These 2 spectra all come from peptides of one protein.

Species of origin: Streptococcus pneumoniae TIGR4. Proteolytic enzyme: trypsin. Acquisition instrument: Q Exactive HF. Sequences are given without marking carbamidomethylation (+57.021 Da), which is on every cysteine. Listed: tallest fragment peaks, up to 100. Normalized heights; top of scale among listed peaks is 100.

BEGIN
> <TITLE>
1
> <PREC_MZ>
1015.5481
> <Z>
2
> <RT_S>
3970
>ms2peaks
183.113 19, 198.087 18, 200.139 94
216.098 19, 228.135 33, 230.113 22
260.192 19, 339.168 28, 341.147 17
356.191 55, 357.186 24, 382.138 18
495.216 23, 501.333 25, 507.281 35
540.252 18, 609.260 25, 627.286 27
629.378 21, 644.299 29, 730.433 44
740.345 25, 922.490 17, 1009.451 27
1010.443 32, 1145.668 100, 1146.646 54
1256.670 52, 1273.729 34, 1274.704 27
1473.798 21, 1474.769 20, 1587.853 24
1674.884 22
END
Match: NLQSNSLQGGSTLTQQLIK (secure)
Peak annotations: {"200.14": "a2+", "228.14": "b2+", "230.11": "internal-TQ", "260.19": "y2+", "339.17": "b3-NH3+", "356.19": "b3+", "501.33": "y4+", "644.30": "b6+", "730.43": "y6+", "740.35": "b7-NH3+", "1145.67": "y11+", "1256.67": "y12-NH3+", "1273.73": "y12+", "1473.80": "y14+", "1587.85": "y15+", "1674.88": "y16+"}

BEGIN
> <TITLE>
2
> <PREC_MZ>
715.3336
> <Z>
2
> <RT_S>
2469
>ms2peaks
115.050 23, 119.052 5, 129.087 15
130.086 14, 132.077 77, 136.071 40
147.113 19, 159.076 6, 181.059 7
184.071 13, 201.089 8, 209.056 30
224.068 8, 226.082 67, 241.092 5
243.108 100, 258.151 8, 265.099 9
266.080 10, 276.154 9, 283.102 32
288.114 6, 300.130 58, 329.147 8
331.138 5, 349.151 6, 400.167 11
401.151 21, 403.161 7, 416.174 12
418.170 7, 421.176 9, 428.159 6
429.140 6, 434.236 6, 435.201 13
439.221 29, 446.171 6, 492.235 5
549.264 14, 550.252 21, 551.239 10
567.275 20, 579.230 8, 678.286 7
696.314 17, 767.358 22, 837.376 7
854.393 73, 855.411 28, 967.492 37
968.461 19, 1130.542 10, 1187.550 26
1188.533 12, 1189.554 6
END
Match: NQGYISAEQYEK (secure)
Peak annotations: {"130.09": "y1-NH3+", "147.11": "y1+", "159.08": "internal-SA", "201.09": "internal-AE", "226.08": "b2-NH3+", "243.11": "b2+", "276.15": "y2+", "283.10": "b3-NH3+", "300.13": "b3+", "329.15": "internal-AEQ", "349.15": "internal-QGY", "439.22": "y3+", "446.17": "b4-NH3+", "549.26": "y4-H2O+", "550.25": "y4-NH3+", "567.28": "y4+", "696.31": "y5+", "767.36": "y6+", "837.38": "y7-NH3+", "854.39": "y7+", "967.49": "y8+", "1130.54": "y9+", "1187.55": "y10+"}

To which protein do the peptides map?
Penicillin-binding protein 1A (ponA, Q04707).

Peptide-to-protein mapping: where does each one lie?
NLQSNSLQGGSTLTQQLIK (113-131), NQGYISAEQYEK (238-249).

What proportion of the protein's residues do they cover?
A total of 31 of 719 residues (4%).